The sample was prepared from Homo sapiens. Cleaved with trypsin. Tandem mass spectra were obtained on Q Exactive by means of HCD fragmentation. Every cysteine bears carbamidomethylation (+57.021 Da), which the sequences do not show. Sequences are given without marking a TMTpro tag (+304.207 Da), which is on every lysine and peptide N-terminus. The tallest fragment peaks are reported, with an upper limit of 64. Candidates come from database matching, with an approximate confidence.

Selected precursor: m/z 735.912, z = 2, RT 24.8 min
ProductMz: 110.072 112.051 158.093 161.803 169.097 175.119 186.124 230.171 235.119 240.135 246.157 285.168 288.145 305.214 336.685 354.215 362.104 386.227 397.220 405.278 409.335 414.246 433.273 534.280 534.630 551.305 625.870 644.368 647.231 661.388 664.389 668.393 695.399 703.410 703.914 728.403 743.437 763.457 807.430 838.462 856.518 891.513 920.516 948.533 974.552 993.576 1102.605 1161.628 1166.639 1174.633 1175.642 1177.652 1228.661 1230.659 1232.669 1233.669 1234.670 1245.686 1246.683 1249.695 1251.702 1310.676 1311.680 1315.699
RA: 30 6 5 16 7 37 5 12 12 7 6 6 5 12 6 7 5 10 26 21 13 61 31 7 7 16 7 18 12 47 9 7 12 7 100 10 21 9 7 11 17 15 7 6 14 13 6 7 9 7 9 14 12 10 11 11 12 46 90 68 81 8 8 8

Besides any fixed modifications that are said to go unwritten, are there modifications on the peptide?
Yes. Modification(s): oxidation on M2.

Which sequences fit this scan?
QM(ox)QVLHPAAR (confidence 99%)

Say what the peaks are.
parent-CH4SO++ 703.914, y4 414.246, y1 175.119, b1 433.273, immonium H 110.072, y4-NH3 397.220, a1 405.278, b4-CH4SO 743.437, b3-CH4SO 644.368, b5-CH4SO 856.518, y5 551.305, y8 891.513, y9-CH4SO 974.552, b6-CH4SO 993.576, tag ion 305.214, y7 763.457, y6 664.389, int. PAA 240.135, y5-NH3 534.280, b5 920.516, b4 807.430, y2 246.157, y1-NH3 158.093

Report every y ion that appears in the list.
y1, y2, y4, y5, y6, y7 and y8.

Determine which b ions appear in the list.
b1, b4 and b5.

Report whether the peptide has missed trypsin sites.
No missed cleavages.